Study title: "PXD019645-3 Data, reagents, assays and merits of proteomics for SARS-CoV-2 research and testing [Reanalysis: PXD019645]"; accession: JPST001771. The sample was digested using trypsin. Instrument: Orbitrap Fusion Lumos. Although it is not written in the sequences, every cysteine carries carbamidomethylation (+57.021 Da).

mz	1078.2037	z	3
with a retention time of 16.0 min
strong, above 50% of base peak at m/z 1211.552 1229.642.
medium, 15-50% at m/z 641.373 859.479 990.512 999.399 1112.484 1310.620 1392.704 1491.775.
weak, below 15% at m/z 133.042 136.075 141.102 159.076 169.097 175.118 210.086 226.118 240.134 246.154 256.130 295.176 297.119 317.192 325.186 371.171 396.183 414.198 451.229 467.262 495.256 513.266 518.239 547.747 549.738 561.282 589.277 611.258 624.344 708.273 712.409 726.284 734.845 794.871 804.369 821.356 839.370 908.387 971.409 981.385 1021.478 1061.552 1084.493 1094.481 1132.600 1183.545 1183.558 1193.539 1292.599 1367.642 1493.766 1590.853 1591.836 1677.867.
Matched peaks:
y1 +R: 175.118
y2 +A: 246.154
y3 +A: 317.192
y6 +PQV: 641.373
y7 +A: 712.409
y8 +F: 859.479
y9 +M: 990.512
y10 +A: 1061.552
y11 +A: 1132.600
y12 +P: 1229.642
y13 +Y: 1392.704
y14 +V: 1491.775
y15 +V: 1590.853
y16 +S: 1677.867
b4: 451.229
b4++: 226.118
b5 +C: 611.258
b6 +D: 726.284
b7 +L: 839.370
b8 +C: 999.399
b9 +L: 1112.484
b10 +V: 1211.552
b11 +V: 1310.620
b12 +G: 1367.642
b13++ +T: 734.845
y6-NH3: 624.344
b6-H2O: 708.273
b7-H2O: 821.356
b8-H2O: 981.385
b9-H2O: 1094.481
b10-H2O: 1193.539
b11-H2O: 1292.599
a8: 971.409
a9: 1084.493
a10: 1183.558
PA-CO internal: 141.102
GT internal: 159.076
PA internal: 169.097
PAA internal: 240.134
PQV internal: 325.186
PAAM internal: 371.171
PQVAA internal: 467.262
PAAMF internal: 518.239
PAAMFA internal: 589.277
Imm-C(cam): 133.042
Imm-Y: 136.075
Best candidate: ELAHCDLCLVVGTSSVVYPAAMFAPQVAAR
Confidence in the match: very strong, 99%
Modified residues: only the fixed ones
Calculated mass: 3231.5879 Da
Precursor error: +0.4 ppm
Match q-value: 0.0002
Neutral mass: 3231.589 Da
Order taken from the database: E1-H4, P25-V27